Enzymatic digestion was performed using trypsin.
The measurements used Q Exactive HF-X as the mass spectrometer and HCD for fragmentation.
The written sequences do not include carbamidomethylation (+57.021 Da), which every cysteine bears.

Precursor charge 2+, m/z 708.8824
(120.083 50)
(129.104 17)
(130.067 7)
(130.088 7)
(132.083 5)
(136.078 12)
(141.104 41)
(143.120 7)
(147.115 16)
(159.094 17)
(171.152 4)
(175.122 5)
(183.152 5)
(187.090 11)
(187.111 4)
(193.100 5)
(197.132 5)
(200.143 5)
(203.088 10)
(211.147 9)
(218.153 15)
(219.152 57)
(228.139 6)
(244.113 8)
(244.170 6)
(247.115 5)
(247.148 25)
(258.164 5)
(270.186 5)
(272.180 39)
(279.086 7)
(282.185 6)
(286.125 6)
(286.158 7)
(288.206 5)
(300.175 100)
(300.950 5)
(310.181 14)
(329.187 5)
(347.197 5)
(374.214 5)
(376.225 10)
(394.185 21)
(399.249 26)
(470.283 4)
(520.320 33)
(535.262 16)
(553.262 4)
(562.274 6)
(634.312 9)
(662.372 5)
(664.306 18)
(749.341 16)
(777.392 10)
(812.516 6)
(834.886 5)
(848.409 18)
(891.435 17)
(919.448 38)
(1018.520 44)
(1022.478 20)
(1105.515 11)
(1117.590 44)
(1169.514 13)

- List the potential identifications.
  IWVVAVDEETQK
Certainty: 99%
Next best: none in contention

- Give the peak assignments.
  147.115 -> y1, 376.225 -> y3, 634.312 -> y5, 749.341 -> y6, 848.409 -> y7, 919.448 -> y8, 1018.520 -> y9, 1117.590 -> y10, 300.175 -> b2, 399.249 -> b3, 129.104 -> y1-H2O, 130.088 -> y1-NH3, 272.180 -> a2, 270.186 -> internal VVA, 159.094 -> imm(W)
Further peaks fit a co-eluting peptide: FVM[+15.9949]MNIEGMEAK/2 at m/z 708.33, with 218.153 -> y2, 247.148 -> b2, 347.197 -> y3, 394.185 -> b3, 535.262 -> y5, 664.306 -> y6, 777.392 -> y7, 891.435 -> y8, 1022.478 -> y9, 1169.514 -> y10